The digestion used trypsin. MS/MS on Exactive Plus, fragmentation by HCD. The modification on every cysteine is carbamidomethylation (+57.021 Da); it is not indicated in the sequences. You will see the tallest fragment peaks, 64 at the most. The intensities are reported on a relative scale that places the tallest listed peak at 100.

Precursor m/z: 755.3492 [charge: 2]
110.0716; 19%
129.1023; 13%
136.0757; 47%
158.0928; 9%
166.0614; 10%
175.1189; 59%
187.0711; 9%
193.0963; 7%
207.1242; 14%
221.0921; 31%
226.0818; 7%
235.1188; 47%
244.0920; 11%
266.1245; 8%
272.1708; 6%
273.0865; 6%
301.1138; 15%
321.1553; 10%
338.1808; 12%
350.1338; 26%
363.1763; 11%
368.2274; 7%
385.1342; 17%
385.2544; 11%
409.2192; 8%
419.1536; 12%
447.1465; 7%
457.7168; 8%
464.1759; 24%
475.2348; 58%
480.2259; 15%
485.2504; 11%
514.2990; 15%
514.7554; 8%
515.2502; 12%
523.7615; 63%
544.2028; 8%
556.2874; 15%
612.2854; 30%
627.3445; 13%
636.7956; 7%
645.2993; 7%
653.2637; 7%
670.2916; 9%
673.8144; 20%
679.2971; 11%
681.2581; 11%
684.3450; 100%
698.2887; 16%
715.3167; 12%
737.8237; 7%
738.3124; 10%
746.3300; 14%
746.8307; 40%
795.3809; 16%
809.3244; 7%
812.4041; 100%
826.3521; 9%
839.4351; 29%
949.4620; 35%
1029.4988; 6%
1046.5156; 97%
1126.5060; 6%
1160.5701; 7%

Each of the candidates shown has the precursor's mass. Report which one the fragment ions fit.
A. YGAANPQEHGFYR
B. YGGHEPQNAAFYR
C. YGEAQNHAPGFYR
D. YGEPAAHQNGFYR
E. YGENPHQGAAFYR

It's E: YGENPHQGAAFYR.

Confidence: 0.99
Assignments:
| m/z | ion |
|---|---|
| 110.0716 | imm. H |
| 136.0757 | imm. Y |
| 158.0928 | y1-NH3+ |
| 175.1189 | y1+ |
| 187.0711 | internal GE |
| 193.0963 | a2+ |
| 207.1242 | internal PH-CO |
| 221.0921 | b2+ |
| 226.0818 | internal EN-H2O |
| 235.1188 | internal PH |
| 244.0920 | internal EN |
| 266.1245 | internal HQ |
| 301.1138 | internal GEN |
| 321.1553 | y2-NH3+ |
| 338.1808 | y2+ |
| 350.1338 | b3+ |
| 363.1763 | internal PHQ |
| 447.1465 | b4-NH3+ |
| 464.1759 | b4+ |
| 475.2348 | y8++ |
| 485.2504 | y3+ |
| 515.2502 | y9-NH3++ |
| 523.7615 | y9++ |
| 544.2028 | b5-NH3+ |
| 556.2874 | y4+ |
| 636.7956 | y11-NH3++ |
| 645.2993 | y11++ |
| 670.2916 | a6+ |
| 673.8144 | y12++ |
| 681.2581 | b6-NH3+ |
| 684.3450 | y6+ |
| 698.2887 | b6+ |
| 746.8307 | parent-NH3++ |
| 795.3809 | y7-NH3+ |
| 809.3244 | b7-NH3+ |
| 812.4041 | y7+ |
| 826.3521 | b7+ |
| 949.4620 | y8+ |
| 1046.5156 | y9+ |